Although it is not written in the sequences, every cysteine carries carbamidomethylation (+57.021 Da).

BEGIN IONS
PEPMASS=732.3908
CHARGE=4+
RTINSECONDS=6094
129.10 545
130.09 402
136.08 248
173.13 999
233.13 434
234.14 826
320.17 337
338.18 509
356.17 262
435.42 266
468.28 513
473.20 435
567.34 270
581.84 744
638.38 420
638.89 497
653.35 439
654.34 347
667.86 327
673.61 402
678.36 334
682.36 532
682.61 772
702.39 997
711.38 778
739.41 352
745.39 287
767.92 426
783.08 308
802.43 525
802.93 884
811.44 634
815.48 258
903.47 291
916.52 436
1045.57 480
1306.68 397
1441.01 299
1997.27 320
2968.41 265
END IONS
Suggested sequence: SIHSQLRLINLSDGSPYETLHAFISK, 90%
Mods: none | Calculated mass: 2925.5349 Da | Error: -0.3 ppm | Explained intensity: 69% | Cleavages seen: 13 of 25 | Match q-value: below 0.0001 | Source protein: Dynein heavy chain, cytoplasmic (LOC113503403, A0A7E5WLB6) | Order not shown by the fragments: S1-I2, S4-L8, I9-N10, S12-D13, P16-Y17, H21-I24, S25-K26
Explained peaks: a2 = 173.13, y6 = 702.39, b15-NH3 2+ = 802.93, y2 = 234.14, y24 4+ M+1 = 682.61, b10 2+ = 581.84, b15 2+ = 811.44, y1-H2O = 129.10, y24 4+ = 682.36, b15-H2O 2+ = 802.43, b8 2+ = 468.28, b3 = 338.18, b11 2+ M+1 = 638.89, y9 = 1045.57, y11 2+ = 653.35, y8 = 916.52, b14 2+ = 767.92, b11 2+ = 638.38, y1-NH3 = 130.09, b13 2+ = 739.41, b3-H2O = 320.17, int HAF = 356.17, y7 = 815.48, immonium Y = 136.08

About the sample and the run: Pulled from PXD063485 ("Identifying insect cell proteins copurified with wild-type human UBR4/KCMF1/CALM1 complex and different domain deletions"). Sample species: Trichoplusia ni. Conditions of this sample: strain: High Five cells; material: purified recombinant human UBR4/KCMF1/CALM1 complex with copurified insect proteins; extract: HisTrap affinity and size-exclusion purification. The digesting enzyme was trypsin. Instrument: Orbitrap Exploris 480, HCD.